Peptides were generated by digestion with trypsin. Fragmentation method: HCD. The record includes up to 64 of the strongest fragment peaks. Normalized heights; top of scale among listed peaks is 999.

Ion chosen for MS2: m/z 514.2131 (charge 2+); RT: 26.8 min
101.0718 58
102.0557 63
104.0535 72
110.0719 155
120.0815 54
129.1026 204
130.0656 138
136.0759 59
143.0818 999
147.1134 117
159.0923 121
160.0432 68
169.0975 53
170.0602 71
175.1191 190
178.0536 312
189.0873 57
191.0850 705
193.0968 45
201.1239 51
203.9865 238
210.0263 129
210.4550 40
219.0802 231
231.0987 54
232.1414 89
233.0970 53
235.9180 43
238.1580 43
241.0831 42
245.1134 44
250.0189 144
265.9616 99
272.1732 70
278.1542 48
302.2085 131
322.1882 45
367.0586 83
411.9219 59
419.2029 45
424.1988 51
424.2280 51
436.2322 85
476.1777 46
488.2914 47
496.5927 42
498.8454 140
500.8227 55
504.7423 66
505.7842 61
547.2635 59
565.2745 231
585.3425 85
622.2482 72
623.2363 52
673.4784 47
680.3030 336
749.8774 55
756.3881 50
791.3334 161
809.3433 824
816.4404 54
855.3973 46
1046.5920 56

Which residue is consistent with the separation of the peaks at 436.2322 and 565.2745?
The difference is 129.0423, which corresponds to glutamate (E), residue mass 129.0426.

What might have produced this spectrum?
SMEDENFR, probability 0.99

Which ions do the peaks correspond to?
809.34: y6, 191.09: a2, 680.30: y5, 219.08: b2, 565.27: y4, 175.12: y1, 791.33: y6-H2O, 436.23: y3, 104.05: M immonium, 102.06: E immonium, 547.26: y4-H2O, 120.08: F immonium, 322.19: y2, 419.20: y3-NH3

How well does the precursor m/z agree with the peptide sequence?
theoretical_mz=514.2111; error=+3.9 ppm.

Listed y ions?
y1, y2, y3, y4, y5 and y6.